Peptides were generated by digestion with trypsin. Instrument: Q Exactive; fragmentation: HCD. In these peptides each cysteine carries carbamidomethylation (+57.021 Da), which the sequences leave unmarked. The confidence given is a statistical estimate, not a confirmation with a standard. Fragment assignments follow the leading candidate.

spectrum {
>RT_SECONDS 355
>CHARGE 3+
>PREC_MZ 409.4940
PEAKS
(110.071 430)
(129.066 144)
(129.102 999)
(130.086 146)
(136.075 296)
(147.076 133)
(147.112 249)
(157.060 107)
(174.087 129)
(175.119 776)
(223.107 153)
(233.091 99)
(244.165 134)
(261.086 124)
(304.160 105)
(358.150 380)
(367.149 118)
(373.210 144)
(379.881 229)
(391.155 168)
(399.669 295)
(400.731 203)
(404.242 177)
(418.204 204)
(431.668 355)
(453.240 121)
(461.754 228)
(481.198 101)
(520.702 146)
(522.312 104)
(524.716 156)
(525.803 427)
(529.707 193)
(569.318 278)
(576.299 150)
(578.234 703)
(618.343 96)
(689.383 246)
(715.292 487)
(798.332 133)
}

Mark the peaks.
{"175.119": "y1 +R", "304.160": "y2 +E", "418.204": "y3 +N", "578.234": "y4 +C", "715.292": "y5 +H", "358.150": "y5 2+", "431.668": "y6 2+ +M(+15.99)", "798.332": "y6-CH4SO", "399.669": "y6-CH4SO 2+", "174.087": "a2", "110.071": "immonium H", "136.075": "immonium Y"}

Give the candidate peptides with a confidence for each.
NSYM(+15.99)HCNER, 0.99